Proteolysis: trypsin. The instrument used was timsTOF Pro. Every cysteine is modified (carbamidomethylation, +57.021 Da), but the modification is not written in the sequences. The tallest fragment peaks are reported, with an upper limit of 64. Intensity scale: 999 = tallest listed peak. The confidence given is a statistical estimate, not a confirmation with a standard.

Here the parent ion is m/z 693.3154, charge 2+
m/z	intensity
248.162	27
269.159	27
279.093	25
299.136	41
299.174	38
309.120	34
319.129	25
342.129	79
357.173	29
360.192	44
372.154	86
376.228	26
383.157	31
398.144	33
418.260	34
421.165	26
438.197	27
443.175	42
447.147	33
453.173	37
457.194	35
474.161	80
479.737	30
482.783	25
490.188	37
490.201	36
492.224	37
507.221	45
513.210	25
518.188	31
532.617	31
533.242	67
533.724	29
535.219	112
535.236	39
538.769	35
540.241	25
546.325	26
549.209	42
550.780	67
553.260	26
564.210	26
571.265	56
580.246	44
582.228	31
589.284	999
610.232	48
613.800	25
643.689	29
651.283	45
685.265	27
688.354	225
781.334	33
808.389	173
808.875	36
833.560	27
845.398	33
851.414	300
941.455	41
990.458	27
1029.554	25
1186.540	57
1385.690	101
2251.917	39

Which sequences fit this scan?
AEGNYYVPDETK (0.99)

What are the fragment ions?
248.162 -> y2, 342.129 -> internal PDE, 360.192 -> internal YVP, 372.154 -> b4, 443.175 -> internal PDET, 492.224 -> y4, 507.221 -> a5, 518.188 -> b5-NH3, 535.219 -> b5, 571.265 -> y5-H2O, 589.284 -> y5, 688.354 -> y6, 851.414 -> y7

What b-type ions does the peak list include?
b4 and b5.

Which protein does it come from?
Large ribosomal subunit protein uL30C (rpl701, O60143), residues 79 to 90.

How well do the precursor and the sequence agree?
Computed m/z 693.3146, giving +1.1 ppm error.

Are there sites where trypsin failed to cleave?
No missed sites.